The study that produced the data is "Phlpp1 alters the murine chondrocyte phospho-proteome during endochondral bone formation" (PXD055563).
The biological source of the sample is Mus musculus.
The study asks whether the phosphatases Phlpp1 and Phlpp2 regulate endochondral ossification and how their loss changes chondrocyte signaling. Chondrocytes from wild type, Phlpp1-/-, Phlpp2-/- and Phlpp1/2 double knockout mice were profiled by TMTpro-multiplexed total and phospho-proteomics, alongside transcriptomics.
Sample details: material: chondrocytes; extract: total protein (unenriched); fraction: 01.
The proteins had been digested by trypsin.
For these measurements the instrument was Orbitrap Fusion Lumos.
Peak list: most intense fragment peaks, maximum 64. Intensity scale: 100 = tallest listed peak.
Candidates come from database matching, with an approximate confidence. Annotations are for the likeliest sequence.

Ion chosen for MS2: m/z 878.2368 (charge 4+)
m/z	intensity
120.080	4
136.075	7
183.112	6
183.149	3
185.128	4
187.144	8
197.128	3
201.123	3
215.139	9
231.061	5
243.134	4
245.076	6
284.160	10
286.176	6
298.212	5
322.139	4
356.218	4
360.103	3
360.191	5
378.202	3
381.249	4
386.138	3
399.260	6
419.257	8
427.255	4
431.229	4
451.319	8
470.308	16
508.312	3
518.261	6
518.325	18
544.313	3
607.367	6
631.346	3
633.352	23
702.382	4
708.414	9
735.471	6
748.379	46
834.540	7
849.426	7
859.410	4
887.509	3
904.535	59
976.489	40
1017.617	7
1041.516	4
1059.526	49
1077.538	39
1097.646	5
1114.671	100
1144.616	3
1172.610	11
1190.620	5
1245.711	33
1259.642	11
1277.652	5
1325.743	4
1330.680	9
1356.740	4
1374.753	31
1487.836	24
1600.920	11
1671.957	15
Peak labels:
  470.308 y4
  607.367 y5
  708.414 y6
  904.535 y8
  1017.617 y9
  1114.671 y10
  1245.711 y11
  1374.753 y12
  1487.836 y13
  1600.920 y14
  1671.957 y15
  419.257 b2
  518.325 b3
  633.352 b4
  748.379 b5
  976.489 b7
  1077.538 b8
  1190.620 b9
  1277.652 b10
  887.509 y8-NH3
  1097.646 y10-NH3
  1356.740 y12-H2O
  859.410 b6-H2O
  1059.526 b8-H2O
  1172.610 b9-H2O
  1259.642 b10-H2O
  1330.680 b11-H2O
  183.112 VT-H2O internal
  185.128 IA internal
  187.144 TL-CO internal
  197.128 PV internal
  201.123 VT internal
  215.139 TL internal
  231.061 DD internal
  243.134 LE internal
  245.076 DE internal
  286.176 TIA internal
  298.212 IAL internal
  322.139 SAY internal
  356.218 LLE internal
  360.103 DDE internal
  360.191 YIT-H2O internal
  378.202 YIT internal
  399.260 ITIA internal
  427.255 ALLE internal
  508.312 PLPVT internal
  136.075 imm Y
Candidate: [+304.2071]-GGVDDEVTLSAYITIALLEMPLPVTHPVVR
Probability correct: 0.99
Alternative assignments: none in contention
PTMs: a TMTpro tag on the N-terminus; Protein: Alpha-2-macroglobulin (A2M, Q7SIH1); Species: Bos taurus; Measured neutral mass: 3508.918 Da; Order not shown by the fragments: G1-G2, E6-V7, A11-I15, P23-V24, P27-R30